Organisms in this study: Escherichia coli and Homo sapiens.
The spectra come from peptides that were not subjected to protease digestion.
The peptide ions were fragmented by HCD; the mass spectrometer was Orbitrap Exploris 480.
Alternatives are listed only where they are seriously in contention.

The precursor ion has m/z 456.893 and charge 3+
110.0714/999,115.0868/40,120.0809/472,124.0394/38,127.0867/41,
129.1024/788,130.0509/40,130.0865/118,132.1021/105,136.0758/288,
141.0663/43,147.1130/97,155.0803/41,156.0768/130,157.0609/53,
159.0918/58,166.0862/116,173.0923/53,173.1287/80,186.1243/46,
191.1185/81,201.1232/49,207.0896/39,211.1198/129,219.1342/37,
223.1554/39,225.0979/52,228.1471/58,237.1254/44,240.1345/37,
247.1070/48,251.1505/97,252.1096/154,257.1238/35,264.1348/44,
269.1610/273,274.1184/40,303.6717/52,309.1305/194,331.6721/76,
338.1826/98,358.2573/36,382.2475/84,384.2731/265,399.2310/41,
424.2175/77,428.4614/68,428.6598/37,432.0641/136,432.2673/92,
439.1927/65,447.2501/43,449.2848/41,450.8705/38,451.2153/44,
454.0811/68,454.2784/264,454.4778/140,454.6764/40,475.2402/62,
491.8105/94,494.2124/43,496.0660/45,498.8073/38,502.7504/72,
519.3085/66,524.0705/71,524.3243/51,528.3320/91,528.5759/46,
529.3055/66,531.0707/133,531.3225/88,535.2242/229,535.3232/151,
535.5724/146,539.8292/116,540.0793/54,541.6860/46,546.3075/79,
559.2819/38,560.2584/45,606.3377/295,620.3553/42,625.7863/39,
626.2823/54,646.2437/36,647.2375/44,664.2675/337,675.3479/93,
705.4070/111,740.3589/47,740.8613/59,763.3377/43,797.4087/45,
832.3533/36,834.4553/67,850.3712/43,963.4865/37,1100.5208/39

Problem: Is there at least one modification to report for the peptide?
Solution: The answer is no.

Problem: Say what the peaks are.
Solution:
132.1021 → y1
269.1610 → y2
382.2475 → y3
519.3085 → y4
606.3377 → y5
303.6717 → y5 2+
705.4070 → y6
834.4553 → y7
963.4865 → y8
559.2819 → y10 2+
252.1096 → b2
309.1305 → b3
535.2242 → b5
664.2675 → b6
763.3377 → b7
850.3712 → b8
494.2124 → b9 2+
1100.5208 → b10
251.1505 → y2-H2O
647.2375 → b6-NH3
832.3533 → b8-H2O
451.2153 → prec-NH3 3+
338.1826 → SHL internal
475.2402 → SHLH internal
110.0714 → Imm-H

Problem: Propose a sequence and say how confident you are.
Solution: HNGPEEVSHLHL
Match probability: 0.99
Runners-up: n/a

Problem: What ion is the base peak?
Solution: m/z 110.0714 = Imm-H; the immonium ion of histidine.

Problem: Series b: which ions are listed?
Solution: b2, b3, b5, b6, b7, b8, b9 and b10.

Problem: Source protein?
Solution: Macrophage-capping protein (CAPG, P40121, Homo sapiens), residues 52 to 63.

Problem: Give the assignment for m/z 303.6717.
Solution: At m/z 303.6717: y5 2+, corresponding to the last 5 residues (SHLHL), charge 2+.